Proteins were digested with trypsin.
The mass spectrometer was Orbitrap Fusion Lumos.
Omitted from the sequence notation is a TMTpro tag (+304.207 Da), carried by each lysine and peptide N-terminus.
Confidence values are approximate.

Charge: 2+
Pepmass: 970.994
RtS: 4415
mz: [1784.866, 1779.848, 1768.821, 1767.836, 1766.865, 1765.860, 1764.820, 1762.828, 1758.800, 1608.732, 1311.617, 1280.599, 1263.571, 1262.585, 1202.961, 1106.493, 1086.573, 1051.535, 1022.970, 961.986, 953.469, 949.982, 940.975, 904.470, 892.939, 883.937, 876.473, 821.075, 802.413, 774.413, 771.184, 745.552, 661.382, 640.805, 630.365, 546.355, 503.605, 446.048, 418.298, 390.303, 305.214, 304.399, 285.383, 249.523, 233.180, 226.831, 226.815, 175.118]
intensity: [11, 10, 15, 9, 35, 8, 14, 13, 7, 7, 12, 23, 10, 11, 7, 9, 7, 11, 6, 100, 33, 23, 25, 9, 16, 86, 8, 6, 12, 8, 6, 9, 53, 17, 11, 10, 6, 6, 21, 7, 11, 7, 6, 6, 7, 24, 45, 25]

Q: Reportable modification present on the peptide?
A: No modification to report.

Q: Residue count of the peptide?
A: Its length is 13 residues.

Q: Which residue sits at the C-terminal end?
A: R, that is, arginine.

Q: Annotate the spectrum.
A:
175.118: y1
630.365: y5
1280.599: y10
640.805: y10^2
418.298: b1
546.355: b2
661.382: b3
904.470: b5
1051.535: b6
1311.617: b8
1766.865: b12
883.937: b12^2
1262.585: y10-18
1263.571: y10-17
390.303: a1
876.473: a5
961.986: precursor-18^2
305.214: tag ion

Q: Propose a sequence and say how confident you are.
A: LQDNEFMEALRDR
Probability: 0.99

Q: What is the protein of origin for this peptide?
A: Serine protein kinase (prkA, Q6MR70), residues 352 to 364.

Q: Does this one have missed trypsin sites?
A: 1 left uncut: after R11.